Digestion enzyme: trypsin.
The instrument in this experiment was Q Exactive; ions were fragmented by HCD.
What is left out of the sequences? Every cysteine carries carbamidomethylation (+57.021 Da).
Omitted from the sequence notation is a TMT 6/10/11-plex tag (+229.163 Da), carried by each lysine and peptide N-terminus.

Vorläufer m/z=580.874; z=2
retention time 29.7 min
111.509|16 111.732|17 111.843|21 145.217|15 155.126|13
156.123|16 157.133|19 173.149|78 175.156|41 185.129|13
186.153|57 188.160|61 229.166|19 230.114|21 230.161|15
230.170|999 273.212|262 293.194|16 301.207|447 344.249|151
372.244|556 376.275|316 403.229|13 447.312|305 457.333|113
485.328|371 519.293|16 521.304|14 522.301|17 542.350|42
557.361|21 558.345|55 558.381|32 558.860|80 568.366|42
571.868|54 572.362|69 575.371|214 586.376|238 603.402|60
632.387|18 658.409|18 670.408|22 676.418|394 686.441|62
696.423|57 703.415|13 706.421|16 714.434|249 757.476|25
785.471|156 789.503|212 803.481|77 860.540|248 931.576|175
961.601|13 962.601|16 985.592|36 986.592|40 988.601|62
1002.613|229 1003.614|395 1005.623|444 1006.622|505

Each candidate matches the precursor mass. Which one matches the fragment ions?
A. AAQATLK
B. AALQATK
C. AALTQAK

Answer C: AALTQAK. Per candidate, the matched b and y ions number 6 for A, 8 for B and 12 for C.

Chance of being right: 99%
Fragment ions:
- int(AL-CO), 157.133
- int(AL), 185.129
- int(TQ), 230.114
- tag ion, 230.170
- a1, 273.212
- b1, 301.207
- a2, 344.249
- b2, 372.244
- y1, 376.275
- y2, 447.312
- a3, 457.333
- b3, 485.328
- y3-H2O, 557.361
- y3-NH3, 558.345
- a4, 558.381
- b4-H2O, 568.366
- parent-H2O++, 571.868
- parent-NH3++, 572.362
- y3, 575.371
- b4, 586.376
- y4-H2O, 658.409
- y4, 676.418
- a5, 686.441
- b5-H2O, 696.423
- b5, 714.434
- a6, 757.476
- b6, 785.471
- y5, 789.503
- y6, 860.540